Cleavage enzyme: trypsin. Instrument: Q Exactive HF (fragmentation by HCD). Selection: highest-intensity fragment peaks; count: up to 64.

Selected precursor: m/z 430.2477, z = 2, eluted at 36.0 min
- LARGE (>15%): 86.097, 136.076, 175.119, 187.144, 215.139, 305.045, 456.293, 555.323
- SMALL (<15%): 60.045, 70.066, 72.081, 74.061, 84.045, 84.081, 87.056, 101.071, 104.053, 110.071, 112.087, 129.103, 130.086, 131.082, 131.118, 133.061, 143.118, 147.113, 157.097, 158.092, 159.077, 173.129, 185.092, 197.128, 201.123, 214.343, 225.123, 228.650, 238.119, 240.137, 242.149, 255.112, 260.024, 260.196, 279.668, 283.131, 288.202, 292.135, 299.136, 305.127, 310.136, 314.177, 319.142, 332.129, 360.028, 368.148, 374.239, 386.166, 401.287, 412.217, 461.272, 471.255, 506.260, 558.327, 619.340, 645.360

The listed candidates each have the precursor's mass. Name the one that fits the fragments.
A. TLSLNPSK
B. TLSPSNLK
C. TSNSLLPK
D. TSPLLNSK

TLSPSNLK, option B. b and y ions matched in the spectrum: 5 for A, 8 for B, 1 for C and 2 for D.

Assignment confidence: 0.99
Assigned peaks: 147.113: y1, 260.196: y2, 374.239: y3, 461.272: y4, 558.327: y5, 279.668: y5(2+), 645.360: y6, 215.139: b2, 129.103: y1-18, 130.086: y1-17, 314.177: y6-18(2+), 197.128: b2-18, 74.061: a1, 187.144: a2, 157.097: internal-SP-28, 173.129: internal-LS-28, 185.092: internal-SP, 201.123: internal-LS, 299.136: internal-PSN, 386.166: internal-SPSN, 412.217: internal-PSNL, 60.045: imm. S, 70.066: imm. P, 84.081: imm. K-17, 86.097: imm. L/I, 87.056: imm. N